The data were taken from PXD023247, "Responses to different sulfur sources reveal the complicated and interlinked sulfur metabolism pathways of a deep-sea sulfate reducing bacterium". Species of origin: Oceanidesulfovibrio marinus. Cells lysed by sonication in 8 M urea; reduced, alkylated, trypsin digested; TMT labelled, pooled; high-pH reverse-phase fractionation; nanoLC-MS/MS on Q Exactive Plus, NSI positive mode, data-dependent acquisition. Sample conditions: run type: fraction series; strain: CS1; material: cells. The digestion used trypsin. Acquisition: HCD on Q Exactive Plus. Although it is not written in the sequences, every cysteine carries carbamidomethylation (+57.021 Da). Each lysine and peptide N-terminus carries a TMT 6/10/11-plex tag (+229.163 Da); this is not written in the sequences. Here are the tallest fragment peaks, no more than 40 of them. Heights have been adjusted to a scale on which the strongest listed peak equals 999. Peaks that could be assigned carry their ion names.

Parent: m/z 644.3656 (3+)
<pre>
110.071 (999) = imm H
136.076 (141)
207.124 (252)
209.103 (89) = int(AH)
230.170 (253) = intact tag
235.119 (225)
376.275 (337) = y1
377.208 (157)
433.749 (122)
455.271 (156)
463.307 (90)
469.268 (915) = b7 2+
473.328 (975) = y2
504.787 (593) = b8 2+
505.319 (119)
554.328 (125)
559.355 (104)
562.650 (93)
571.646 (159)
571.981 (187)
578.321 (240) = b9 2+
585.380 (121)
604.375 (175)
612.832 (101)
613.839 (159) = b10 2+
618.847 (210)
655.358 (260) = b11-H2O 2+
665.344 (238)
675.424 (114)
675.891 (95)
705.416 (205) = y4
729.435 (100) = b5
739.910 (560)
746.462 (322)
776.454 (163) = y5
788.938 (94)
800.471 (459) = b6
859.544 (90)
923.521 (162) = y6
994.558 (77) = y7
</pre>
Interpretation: GLVETAHAFATMPK (near certain, 99%)
Modified residues: only the fixed ones
Calculated mass: 1930.0752 Da
Precursor error: -0.1 ppm
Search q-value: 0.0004
Measured neutral mass: 1930.075 Da